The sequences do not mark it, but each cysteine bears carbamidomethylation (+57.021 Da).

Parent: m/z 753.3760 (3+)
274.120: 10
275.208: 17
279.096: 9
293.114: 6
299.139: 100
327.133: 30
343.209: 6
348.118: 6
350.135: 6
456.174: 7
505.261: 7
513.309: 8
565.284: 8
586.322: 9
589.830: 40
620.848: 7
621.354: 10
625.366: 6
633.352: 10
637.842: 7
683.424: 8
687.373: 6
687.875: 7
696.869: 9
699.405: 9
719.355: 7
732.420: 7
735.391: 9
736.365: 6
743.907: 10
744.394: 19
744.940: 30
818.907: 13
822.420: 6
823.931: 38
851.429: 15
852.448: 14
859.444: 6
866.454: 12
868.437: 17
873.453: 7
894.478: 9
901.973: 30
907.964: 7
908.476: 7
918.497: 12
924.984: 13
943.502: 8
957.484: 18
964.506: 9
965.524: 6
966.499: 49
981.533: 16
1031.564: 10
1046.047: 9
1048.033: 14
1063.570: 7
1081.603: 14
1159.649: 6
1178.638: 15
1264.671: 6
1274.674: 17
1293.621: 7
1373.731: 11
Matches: {"YYEGVCLVDQLWVKDDKK": 0.99}
Mods: only the fixed ones; Formula: C103H156N24O31S; Calculated monoisotopic mass: 2257.1089 Da; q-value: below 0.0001; Protein's organism: Myxococcus xanthus; Order not shown by the fragments: Q10-L11
Annotation: 299.14 a2, 966.50 y16(2+), 823.93 y13(2+), 901.97 y15(2+), 327.13 b2, 957.48 y16-H2O(2+), 275.21 y2, 1274.67 y10, 868.44 b14-H2O(2+), 1048.03 y17(2+), 918.50 y7, 1373.73 y11, 743.91 y12(2+), 633.35 y5, 274.12 int(CL), 735.39 y12-NH3(2+), 505.26 y4, 873.45 y14(2+), 687.88 y11(2+) isotope, 456.17 b3, 637.84 y10(2+), 732.42 y6, 687.37 y11(2+), 1159.65 y9, 350.14 int(YEG), 293.11 int(YE)

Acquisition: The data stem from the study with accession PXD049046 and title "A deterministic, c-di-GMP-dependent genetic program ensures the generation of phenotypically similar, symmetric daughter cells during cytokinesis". The sample analysed here came from Myxococcus xanthus. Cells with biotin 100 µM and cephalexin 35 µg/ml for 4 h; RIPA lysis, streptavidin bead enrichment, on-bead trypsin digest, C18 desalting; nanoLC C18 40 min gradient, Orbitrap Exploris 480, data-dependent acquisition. Digestion of the proteins employed trypsin. The measurements used Orbitrap Exploris 480 as the mass spectrometer and HCD for fragmentation.